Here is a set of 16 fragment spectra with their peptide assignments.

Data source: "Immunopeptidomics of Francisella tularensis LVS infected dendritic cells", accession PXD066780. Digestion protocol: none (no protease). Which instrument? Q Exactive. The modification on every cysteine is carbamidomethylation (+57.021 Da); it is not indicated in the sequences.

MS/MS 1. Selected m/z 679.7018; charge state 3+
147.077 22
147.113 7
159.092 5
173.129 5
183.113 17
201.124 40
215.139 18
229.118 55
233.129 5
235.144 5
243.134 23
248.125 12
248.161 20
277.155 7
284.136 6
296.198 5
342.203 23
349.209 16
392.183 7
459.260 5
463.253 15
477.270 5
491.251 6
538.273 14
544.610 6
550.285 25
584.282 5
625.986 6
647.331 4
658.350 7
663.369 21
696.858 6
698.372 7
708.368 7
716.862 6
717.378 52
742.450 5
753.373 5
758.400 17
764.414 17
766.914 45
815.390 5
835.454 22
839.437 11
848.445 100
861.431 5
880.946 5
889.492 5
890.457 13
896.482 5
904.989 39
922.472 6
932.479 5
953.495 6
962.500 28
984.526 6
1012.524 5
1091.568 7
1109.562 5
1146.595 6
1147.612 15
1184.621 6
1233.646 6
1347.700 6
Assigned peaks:
| m/z | ion |
|---|---|
| 147.113 | y(1) +K |
| 248.161 | y(2) +T |
| 349.209 | y(3) +T |
| 463.253 | y(4) +N |
| 550.285 | y(5) +S |
| 663.369 | y(6) +L |
| 764.414 | y(7) +T |
| 835.454 | y(8) +A |
| 1091.568 | y(11) +GAQ |
| 717.378 | y(13)++ +WR |
| 766.914 | y(14)++ +V |
| 848.445 | y(15)++ +Y |
| 904.989 | y(16)++ +I |
| 962.500 | y(17)++ +D |
| 229.118 | b(2) +LD |
| 342.203 | b(3) +I |
| 708.368 | y(13)-H2O++ |
| 758.400 | y(14)-NH3++ |
| 839.437 | y(15)-H2O++ |
| 896.482 | y(16)-NH3++ |
| 953.495 | y(17)-H2O++ |
| 1184.621 | b(10)-H2O |
| 201.124 | a(2) |
| 215.139 | int TL |
| 277.155 | int IY |
| 392.183 | int DIY |
| 491.251 | int DIYV |
| 159.092 | imm. W |
Potential peptides: {"LDIYVWRGAQATLSNTTK": "90%"}

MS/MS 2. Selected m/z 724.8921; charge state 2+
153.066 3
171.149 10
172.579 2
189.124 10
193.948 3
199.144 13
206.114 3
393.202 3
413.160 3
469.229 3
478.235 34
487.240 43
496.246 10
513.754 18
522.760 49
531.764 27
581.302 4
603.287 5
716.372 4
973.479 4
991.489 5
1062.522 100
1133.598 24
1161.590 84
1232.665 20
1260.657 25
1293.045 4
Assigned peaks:
| m/z | ion |
|---|---|
| 189.124 | y(2) +VA |
| 603.287 | b(5) |
| 716.372 | b(6) +L |
| 991.489 | b(9) +SST |
| 496.246 | b(9)++ |
| 1062.522 | b(10) +A |
| 531.764 | b(10)++ |
| 1161.590 | b(11) +V |
| 581.302 | b(11)++ |
| 1260.657 | b(12) +V |
| 393.202 | b(7)-H2O++ |
| 973.479 | b(9)-H2O |
| 487.240 | b(9)-H2O++ |
| 522.760 | b(10)-H2O++ |
| 1133.598 | a(11) |
| 1232.665 | a(12) |
| 171.149 | int VV-CO |
| 199.144 | int VV |
Potential peptides: {"EGPRYLSSTAVVVA": "90%"}

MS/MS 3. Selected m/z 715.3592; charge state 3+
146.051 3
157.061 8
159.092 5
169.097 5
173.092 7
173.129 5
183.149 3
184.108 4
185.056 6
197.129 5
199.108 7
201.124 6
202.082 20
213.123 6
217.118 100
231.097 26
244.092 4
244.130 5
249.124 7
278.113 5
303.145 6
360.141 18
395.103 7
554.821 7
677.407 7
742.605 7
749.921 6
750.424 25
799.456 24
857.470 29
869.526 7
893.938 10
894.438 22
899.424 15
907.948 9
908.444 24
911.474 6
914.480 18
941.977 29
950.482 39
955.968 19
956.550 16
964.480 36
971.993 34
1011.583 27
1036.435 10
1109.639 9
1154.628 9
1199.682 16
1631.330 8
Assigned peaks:
| m/z | ion |
|---|---|
| 217.118 | y(2) +PT |
| 1011.583 | y(9) |
| 554.821 | y(10)++ +P |
| 749.921 | y(13)++ +YRA |
| 799.456 | y(14)++ +V |
| 914.480 | y(16)++ +DD |
| 971.993 | y(17)++ +D |
| 202.082 | b(2) +SN |
| 1036.435 | b(9) |
| 964.480 | b(17)++ |
| 199.108 | y(2)-H2O |
| 185.056 | b(2)-NH3 |
| 899.424 | b(16)-NH3++ |
| 955.968 | b(17)-NH3++ |
| 169.097 | int AP |
| 173.129 | int SI-CO |
| 201.124 | int SI |
Potential peptides: {"SNDDDVYRAPPIDRSILPT": "90%"}

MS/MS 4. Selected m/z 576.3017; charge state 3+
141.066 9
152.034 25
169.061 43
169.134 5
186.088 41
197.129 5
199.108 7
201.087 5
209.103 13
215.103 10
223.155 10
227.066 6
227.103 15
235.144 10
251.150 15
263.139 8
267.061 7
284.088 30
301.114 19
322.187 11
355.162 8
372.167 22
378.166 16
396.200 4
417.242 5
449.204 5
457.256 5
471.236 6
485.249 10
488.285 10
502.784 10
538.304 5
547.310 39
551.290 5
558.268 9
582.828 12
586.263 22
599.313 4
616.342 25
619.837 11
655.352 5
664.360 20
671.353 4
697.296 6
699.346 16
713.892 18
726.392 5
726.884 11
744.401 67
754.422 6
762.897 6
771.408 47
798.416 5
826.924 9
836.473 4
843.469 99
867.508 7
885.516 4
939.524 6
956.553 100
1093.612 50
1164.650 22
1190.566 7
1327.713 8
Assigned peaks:
| m/z | ion |
|---|---|
| 488.285 | y(4) |
| 616.342 | y(5) +Q |
| 744.401 | y(6) +Q |
| 843.469 | y(7) +V |
| 956.553 | y(8) +L |
| 1093.612 | y(9) +H |
| 547.310 | y(9)++ |
| 1164.650 | y(10) +A |
| 582.828 | y(10)++ |
| 1327.713 | y(11) +Y |
| 664.360 | y(11)++ |
| 713.892 | y(12)++ +V |
| 771.408 | y(13)++ +D |
| 186.088 | b(2) +GQ |
| 301.114 | b(3) +D |
| 201.087 | y(2)-H2O |
| 599.313 | y(5)-NH3 |
| 726.392 | y(6)-H2O |
| 939.524 | y(8)-NH3 |
| 538.304 | y(9)-H2O++ |
| 655.352 | y(11)-H2O++ |
| 762.897 | y(13)-NH3++ |
| 826.924 | y(14)-NH3++ |
| 169.061 | b(2)-NH3 |
| 284.088 | b(3)-NH3 |
| 209.103 | int AH |
| 215.103 | int DV |
| 223.155 | int HL-CO |
| 235.144 | int VY-CO |
| 251.150 | int HL |
| 263.139 | int VY |
| 322.187 | int AHL |
| 372.167 | int YAH |
| 378.166 | int DVY |
| 449.204 | int DVYA |
| 471.236 | int VYAH |
| 485.249 | int YAHL |
Potential peptides: {"GQDVYAHLVQQRLEA": "99%"}

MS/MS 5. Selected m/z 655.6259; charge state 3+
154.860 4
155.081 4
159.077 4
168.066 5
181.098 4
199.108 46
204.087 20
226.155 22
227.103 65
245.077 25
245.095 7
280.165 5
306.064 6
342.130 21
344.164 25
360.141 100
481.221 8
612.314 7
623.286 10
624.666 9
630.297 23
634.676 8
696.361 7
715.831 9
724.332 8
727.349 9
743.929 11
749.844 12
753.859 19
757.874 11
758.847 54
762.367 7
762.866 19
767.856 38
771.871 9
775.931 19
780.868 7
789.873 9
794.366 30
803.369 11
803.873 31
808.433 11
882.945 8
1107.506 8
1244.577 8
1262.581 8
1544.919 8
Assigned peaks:
| m/z | ion |
|---|---|
| 360.141 | y(3) +PED |
| 245.095 | b(2) +M(ox)P |
| 344.164 | b(3) +V |
| 481.221 | b(4) +H |
| 630.297 | b(11)++ |
| 724.332 | b(13)++ +TS |
| 767.856 | b(14)++ +S |
| 803.369 | b(15)++ +A |
| 245.077 | y(2)-H2O |
| 342.130 | y(3)-H2O |
| 181.098 | b(2)-CH4SO |
| 280.165 | b(3)-CH4SO |
| 758.847 | b(14)-H2O++ |
| 794.366 | b(15)-H2O++ |
| 159.077 | int AS |
| 199.108 | int PE-CO |
| 227.103 | int PE |
Potential peptides: {"M(ox)PVHTTFRASDTSSAPED": "90%"}

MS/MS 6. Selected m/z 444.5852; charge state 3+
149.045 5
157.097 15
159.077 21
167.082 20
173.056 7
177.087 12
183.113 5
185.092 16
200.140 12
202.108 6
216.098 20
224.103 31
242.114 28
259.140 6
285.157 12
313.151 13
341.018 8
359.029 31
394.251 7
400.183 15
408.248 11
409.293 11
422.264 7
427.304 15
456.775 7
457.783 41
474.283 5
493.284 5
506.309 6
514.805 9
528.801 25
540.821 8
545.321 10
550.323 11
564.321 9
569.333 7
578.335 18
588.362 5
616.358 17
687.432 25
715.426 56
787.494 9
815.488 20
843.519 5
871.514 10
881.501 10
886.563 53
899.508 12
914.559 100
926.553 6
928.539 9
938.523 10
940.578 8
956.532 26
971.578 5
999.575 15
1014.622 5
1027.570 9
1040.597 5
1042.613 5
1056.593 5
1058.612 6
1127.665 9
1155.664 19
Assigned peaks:
| m/z | ion |
|---|---|
| 177.087 | y(2) +AS |
| 200.140 | b(2) +AK |
| 815.488 | b(8) |
| 408.248 | b(8)++ |
| 914.559 | b(9) +V |
| 457.783 | b(9)++ |
| 506.309 | b(10)++ +P |
| 1155.664 | b(12) +SG |
| 578.335 | b(12)++ |
| 159.077 | y(2)-H2O |
| 216.098 | y(3)-H2O |
| 400.183 | y(5)-H2O |
| 183.113 | b(2)-NH3 |
| 540.821 | b(11)-H2O++ |
| 569.333 | b(12)-H2O++ |
| 787.494 | a(8) |
| 886.563 | a(9) |
| 1127.665 | a(12) |
| 224.103 | int PSG-H2O |
| 242.114 | int PSG |
| 313.151 | int PSGA |
| 474.283 | int GLFR |
Potential peptides: {"AKGLFRAAVPSGAS": "90%"}

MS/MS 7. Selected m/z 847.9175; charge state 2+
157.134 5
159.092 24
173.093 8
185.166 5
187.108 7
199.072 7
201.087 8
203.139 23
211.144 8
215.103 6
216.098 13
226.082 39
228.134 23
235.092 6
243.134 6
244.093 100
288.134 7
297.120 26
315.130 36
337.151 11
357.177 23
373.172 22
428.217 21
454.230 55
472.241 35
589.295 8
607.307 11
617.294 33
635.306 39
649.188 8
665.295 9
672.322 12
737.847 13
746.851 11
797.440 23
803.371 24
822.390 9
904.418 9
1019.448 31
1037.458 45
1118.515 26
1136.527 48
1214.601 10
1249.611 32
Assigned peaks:
| m/z | ion |
|---|---|
| 203.139 | y(2) +AI |
| 373.172 | b(3) +EDK |
| 472.241 | b(4) +V |
| 635.306 | b(5) +Y |
| 1037.458 | b(8) +WTD |
| 1136.527 | b(9) +V |
| 1249.611 | b(10) +I |
| 746.851 | b(12)++ +NE |
| 428.217 | y(4)-H2O |
| 454.230 | b(4)-H2O |
| 617.294 | b(5)-H2O |
| 803.371 | b(6)-H2O |
| 904.418 | b(7)-H2O |
| 1019.448 | b(8)-H2O |
| 1118.515 | b(9)-H2O |
| 737.847 | b(12)-H2O++ |
| 607.307 | a(5) |
| 173.093 | int EA-CO |
| 187.108 | int DV-CO |
| 201.087 | int EA |
| 215.103 | int DV |
| 216.098 | int NE-CO |
| 226.082 | int NE-H2O |
| 228.134 | int IN |
| 244.093 | int NE |
| 288.134 | int WT |
| 297.120 | int NEA-H2O |
| 315.130 | int NEA |
| 357.177 | int INE |
| 159.092 | imm. W |
Potential peptides: {"EDKVYWTDVINEAI": "99%"}

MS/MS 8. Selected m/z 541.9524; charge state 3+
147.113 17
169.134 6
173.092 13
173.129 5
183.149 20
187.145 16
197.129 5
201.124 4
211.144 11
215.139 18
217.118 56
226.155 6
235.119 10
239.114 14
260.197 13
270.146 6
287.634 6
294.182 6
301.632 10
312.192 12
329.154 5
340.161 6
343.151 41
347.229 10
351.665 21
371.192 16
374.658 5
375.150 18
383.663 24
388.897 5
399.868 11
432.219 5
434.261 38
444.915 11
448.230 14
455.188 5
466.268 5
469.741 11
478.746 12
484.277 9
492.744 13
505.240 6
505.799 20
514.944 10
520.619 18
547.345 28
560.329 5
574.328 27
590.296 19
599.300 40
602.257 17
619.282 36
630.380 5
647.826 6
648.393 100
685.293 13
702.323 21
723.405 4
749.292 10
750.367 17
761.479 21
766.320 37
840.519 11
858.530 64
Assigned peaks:
| m/z | ion |
|---|---|
| 147.113 | y(1) +K |
| 260.197 | y(2) +L |
| 347.229 | y(3) +S |
| 434.261 | y(4) +S |
| 547.345 | y(5) +I |
| 648.393 | y(6) +T |
| 761.479 | y(7) +L |
| 858.530 | y(8) +P |
| 505.240 | b(5) |
| 619.282 | b(6) +N |
| 766.320 | b(7) +M(ox) |
| 383.663 | b(7)++ |
| 630.380 | y(6)-H2O |
| 840.519 | y(8)-H2O |
| 340.161 | b(4)-H2O |
| 602.257 | b(6)-NH3 |
| 301.632 | b(6)-NH3++ |
| 702.323 | b(7)-CH4SO |
| 749.292 | b(7)-NH3 |
| 374.658 | b(7)-H2O++ |
| 375.150 | b(7)-NH3++ |
| 520.619 | prec-CH4SO+++ |
| 173.129 | int IS-CO |
| 183.149 | int PL-CO |
| 187.145 | int LT-CO |
| 197.129 | int LT-H2O |
| 201.124 | int IS |
| 211.144 | int PL |
| 215.139 | int LT |
| 294.182 | int PLT-H2O |
| 312.192 | int PLT |
Potential peptides: {"GGKDFNM(ox)PLTISSLK": "99%"}

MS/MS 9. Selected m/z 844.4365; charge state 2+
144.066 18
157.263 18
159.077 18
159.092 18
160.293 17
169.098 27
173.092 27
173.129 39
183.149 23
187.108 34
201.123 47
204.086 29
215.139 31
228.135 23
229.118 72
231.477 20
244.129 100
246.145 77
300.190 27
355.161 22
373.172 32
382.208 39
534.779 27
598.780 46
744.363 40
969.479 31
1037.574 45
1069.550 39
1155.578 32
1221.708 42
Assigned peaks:
| m/z | ion |
|---|---|
| 246.145 | y(2) +NL |
| 244.129 | b(3) +SGV |
| 373.172 | b(4) +E |
| 744.363 | b(7) +WKG |
| 969.479 | b(9) +PQ |
| 534.779 | b(10)++ +V |
| 1155.578 | b(11) +S |
| 228.135 | y(2)-H2O |
| 229.118 | y(2)-NH3 |
| 355.161 | b(4)-H2O |
| 169.098 | int VS-H2O |
| 173.129 | int SL-CO |
| 187.108 | int VS |
| 201.123 | int SL |
| 382.208 | int GPQV |
| 159.092 | imm. W |
Potential peptides: {"SGVEWKGPQVSSSLNL": "90%"}

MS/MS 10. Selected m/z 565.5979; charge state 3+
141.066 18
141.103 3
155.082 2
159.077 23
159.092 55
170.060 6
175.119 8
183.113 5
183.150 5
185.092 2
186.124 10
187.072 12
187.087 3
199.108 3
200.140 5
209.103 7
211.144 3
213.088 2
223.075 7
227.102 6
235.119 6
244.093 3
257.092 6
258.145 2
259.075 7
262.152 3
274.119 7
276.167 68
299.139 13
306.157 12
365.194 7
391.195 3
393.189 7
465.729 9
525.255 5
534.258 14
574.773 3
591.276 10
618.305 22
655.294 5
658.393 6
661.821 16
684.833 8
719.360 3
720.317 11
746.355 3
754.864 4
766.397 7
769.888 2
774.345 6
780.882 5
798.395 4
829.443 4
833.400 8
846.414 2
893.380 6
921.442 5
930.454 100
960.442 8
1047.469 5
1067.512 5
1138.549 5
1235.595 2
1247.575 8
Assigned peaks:
| m/z | ion |
|---|---|
| 175.119 | y(1) +R |
| 276.167 | y(2) +T |
| 391.195 | y(3) +D |
| 591.276 | y(5) +AE |
| 720.317 | y(6) +E |
| 833.400 | y(7) +L |
| 930.454 | y(8) +P |
| 465.729 | y(8)++ |
| 1067.512 | y(9) +H |
| 534.258 | y(9)++ |
| 1138.549 | y(10) +A |
| 1235.595 | y(11) +P |
| 618.305 | y(11)++ |
| 661.821 | y(12)++ +S |
| 754.864 | y(13)++ +W |
| 187.072 | b(2) +GE |
| 525.255 | y(9)-H2O++ |
| 159.077 | a(2) |
| 183.150 | int PL-CO |
| 185.092 | int SP |
| 209.103 | int AH |
| 211.144 | int PL |
| 235.119 | int HP |
| 274.119 | int WS |
| 306.157 | int PAH |
| 393.189 | int SPAH |
| 655.294 | int PLEAED |
| 159.092 | imm. W |
Potential peptides: {"GEWSPAHPLEAEDTR": "99%"}

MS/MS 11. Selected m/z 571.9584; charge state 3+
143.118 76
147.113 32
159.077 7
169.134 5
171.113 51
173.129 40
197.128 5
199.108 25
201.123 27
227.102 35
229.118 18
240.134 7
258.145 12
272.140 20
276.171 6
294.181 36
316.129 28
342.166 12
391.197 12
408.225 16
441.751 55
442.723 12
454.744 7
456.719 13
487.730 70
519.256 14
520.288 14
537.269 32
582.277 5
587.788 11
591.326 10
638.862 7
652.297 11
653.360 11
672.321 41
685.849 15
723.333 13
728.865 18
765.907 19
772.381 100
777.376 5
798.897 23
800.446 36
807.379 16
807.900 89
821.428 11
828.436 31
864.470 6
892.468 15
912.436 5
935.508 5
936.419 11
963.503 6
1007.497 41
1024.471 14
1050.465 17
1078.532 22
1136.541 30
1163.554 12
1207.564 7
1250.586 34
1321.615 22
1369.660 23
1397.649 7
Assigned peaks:
| m/z | ion |
|---|---|
| 147.113 | y(1) +K |
| 294.181 | y(2) +F |
| 408.225 | y(3) +N |
| 537.269 | y(4) +E |
| 652.297 | y(5) +D |
| 723.333 | y(6) +A |
| 1024.471 | y(9) +GPF |
| 672.321 | y(11)++ +YR |
| 728.865 | y(12)++ +I |
| 772.381 | y(13)++ +S |
| 807.900 | y(14)++ +A |
| 171.113 | b(2) +VA |
| 258.145 | b(3) +S |
| 276.171 | y(2)-H2O |
| 391.197 | y(3)-NH3 |
| 519.256 | y(4)-H2O |
| 1163.554 | y(10)-NH3 |
| 582.277 | y(10)-NH3++ |
| 798.897 | y(14)-H2O++ |
| 240.134 | b(3)-H2O |
| 143.118 | a(2) |
| 159.077 | int AS |
| 173.129 | int SI-CO |
| 201.123 | int SI |
| 520.288 | int SIYR |
Potential peptides: {"VASIYRGPFADENFK": "99%"}

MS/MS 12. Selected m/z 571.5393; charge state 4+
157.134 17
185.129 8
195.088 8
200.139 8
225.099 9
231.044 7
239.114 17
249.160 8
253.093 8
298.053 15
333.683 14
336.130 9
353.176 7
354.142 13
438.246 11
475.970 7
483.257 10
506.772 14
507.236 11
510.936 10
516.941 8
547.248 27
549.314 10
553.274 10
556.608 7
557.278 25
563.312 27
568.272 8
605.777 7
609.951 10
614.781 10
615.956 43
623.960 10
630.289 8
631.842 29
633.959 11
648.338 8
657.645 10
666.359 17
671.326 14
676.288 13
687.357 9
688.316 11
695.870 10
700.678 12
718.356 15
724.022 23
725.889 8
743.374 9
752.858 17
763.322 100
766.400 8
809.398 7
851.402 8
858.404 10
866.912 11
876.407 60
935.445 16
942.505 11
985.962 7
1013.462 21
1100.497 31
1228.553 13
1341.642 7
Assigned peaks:
| m/z | ion |
|---|---|
| 547.248 | y(4) |
| 676.288 | y(5) +E |
| 763.322 | y(6) +S |
| 876.407 | y(7) +I |
| 1013.462 | y(8) +H |
| 507.236 | y(8)++ |
| 1100.497 | y(9) +S |
| 1228.553 | y(10) +Q |
| 614.781 | y(10)++ |
| 1341.642 | y(11) +I |
| 671.326 | y(11)++ |
| 752.858 | y(12)++ +Y |
| 809.398 | y(13)++ +L |
| 866.912 | y(14)++ +D |
| 935.445 | y(15)++ +H |
| 623.960 | y(15)+++ |
| 985.962 | y(16)++ +T |
| 657.645 | y(16)+++ |
| 724.022 | y(18)+++ +AK |
| 185.129 | b(2) +IA |
| 666.359 | b(6) |
| 333.683 | b(6)++ |
| 942.505 | b(8) +LY |
| 858.404 | y(7)-H2O |
| 605.777 | y(10)-H2O++ |
| 157.134 | a(2) |
| 200.139 | int AK |
| 225.099 | int SH |
| 239.114 | int TH |
| 253.093 | int HD |
| 336.130 | int THD-H2O |
| 354.142 | int THD |
| 438.246 | int AKTH |
Potential peptides: {"IAKTHDLYIQSHISENREE": "99%"}

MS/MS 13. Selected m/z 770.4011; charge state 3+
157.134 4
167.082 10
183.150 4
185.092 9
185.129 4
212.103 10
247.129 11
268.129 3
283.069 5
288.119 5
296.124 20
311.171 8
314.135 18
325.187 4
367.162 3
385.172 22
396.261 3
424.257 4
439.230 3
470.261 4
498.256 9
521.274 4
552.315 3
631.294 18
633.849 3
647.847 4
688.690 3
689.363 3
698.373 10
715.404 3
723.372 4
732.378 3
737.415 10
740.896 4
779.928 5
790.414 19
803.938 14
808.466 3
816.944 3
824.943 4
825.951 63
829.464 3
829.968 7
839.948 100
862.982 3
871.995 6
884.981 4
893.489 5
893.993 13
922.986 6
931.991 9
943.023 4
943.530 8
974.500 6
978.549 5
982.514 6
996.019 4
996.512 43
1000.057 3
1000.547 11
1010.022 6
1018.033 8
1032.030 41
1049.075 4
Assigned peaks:
| m/z | ion |
|---|---|
| 247.129 | y(2) +LD |
| 631.294 | y(6) |
| 723.372 | b(7) |
| 647.847 | b(12)++ |
| 698.373 | b(13)++ +T |
| 790.414 | b(15)++ +PS |
| 839.948 | b(16)++ +V |
| 931.991 | b(18)++ +PS |
| 996.512 | b(19)++ +E |
| 1032.030 | b(20)++ +A |
| 689.363 | b(13)-H2O++ |
| 922.986 | b(18)-H2O++ |
| 157.134 | int AL-CO |
| 167.082 | int PS-H2O |
| 185.092 | int PS |
| 185.129 | int AL |
| 288.119 | int SEA |
| 296.124 | int PSE-H2O |
| 314.135 | int PSE |
| 385.172 | int PSEA |
| 498.256 | int PSEAL |
Potential peptides: {"TPARAPETRSQVTPSVPSEALD": "90%"}

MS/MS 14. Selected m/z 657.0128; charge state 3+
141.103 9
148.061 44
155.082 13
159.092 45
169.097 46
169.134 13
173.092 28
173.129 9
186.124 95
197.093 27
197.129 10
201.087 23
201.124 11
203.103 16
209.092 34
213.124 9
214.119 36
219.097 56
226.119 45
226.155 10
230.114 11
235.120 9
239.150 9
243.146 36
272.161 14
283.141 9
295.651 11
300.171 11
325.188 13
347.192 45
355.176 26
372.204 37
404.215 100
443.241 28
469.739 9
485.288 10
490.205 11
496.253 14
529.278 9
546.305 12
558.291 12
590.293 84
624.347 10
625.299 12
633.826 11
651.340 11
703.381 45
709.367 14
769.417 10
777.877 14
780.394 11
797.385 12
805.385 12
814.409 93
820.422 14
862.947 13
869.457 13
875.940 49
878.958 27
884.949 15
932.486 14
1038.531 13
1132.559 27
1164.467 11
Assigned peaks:
| m/z | ion |
|---|---|
| 148.061 | y(1) +E |
| 219.097 | y(2) +A |
| 347.192 | y(3) +K |
| 404.215 | y(4) +G |
| 590.293 | y(5) +W |
| 295.651 | y(5)++ |
| 703.381 | y(6) +L |
| 932.486 | y(8) +TQ |
| 1132.559 | y(10) +EA |
| 814.409 | y(14)++ |
| 214.119 | b(2) +VN |
| 546.305 | b(5) +KGF |
| 709.367 | b(6) +Y |
| 633.826 | b(11)++ |
| 201.087 | y(2)-H2O |
| 869.457 | y(15)-H2O++ |
| 197.093 | b(2)-NH3 |
| 325.188 | b(3)-NH3 |
| 529.278 | b(5)-NH3 |
| 186.124 | a(2) |
| 651.340 | prec-NH3+++ |
| 155.082 | int AT-H2O |
| 173.092 | int AT |
| 230.114 | int TQ |
| 243.146 | int NK |
| 300.171 | int LW |
| 372.204 | int WGK |
| 443.241 | int WGKA |
| 485.288 | int LWGK |
| 496.253 | int KGFY |
| 159.092 | imm. W |
Potential peptides: {"VNKGFYKEATQLWGKAE": "99%"}

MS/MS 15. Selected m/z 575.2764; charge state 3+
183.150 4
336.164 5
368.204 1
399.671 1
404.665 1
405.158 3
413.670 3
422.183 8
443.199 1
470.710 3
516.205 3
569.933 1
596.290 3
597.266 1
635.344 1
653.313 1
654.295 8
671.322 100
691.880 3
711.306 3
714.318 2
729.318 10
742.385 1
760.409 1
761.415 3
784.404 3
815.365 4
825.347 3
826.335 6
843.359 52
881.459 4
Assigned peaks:
| m/z | ion |
|---|---|
| 671.322 | y(7) |
| 336.164 | y(7)++ |
| 784.404 | y(8) +L |
| 881.459 | y(9) +P |
| 516.205 | b(4) |
| 729.318 | b(6) +VN |
| 843.359 | b(7) +N |
| 422.183 | b(7)++ |
| 470.710 | b(8)++ +P |
| 443.199 | y(5)-NH3 |
| 654.295 | y(7)-NH3 |
| 653.313 | y(13)-H2O++ |
| 597.266 | b(5)-H2O |
| 711.306 | b(6)-H2O |
| 825.347 | b(7)-H2O |
| 826.335 | b(7)-NH3 |
| 413.670 | b(7)-NH3++ |
| 815.365 | a(7) |
| 368.204 | int PNR |
| 596.290 | int PNRGGN |
Potential peptides: {"EDRDVNNPLPNRGGNG": "90%"}

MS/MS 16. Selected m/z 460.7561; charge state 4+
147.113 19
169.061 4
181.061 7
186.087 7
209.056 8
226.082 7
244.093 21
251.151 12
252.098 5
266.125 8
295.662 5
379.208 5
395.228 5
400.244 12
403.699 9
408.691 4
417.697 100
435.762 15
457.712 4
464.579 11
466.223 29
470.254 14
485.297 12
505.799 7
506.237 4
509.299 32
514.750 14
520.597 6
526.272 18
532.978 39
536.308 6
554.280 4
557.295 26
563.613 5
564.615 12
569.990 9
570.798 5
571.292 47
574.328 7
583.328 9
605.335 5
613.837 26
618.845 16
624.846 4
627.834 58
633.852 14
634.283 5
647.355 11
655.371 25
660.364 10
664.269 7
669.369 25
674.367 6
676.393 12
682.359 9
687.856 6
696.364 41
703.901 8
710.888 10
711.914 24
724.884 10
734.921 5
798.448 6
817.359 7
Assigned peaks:
| m/z | ion |
|---|---|
| 147.113 | y(1) +K |
| 400.244 | y(7)++ |
| 435.762 | y(8)++ +A |
| 485.297 | y(9)++ +V |
| 509.299 | y(14)+++ |
| 532.978 | y(15)+++ +A |
| 244.093 | b(2) +DQ |
| 226.082 | b(2)-H2O |
| 674.367 | b(13)-H2O++ |
Potential peptides: {"DQAGTRELVAPRANTLK": "90%"}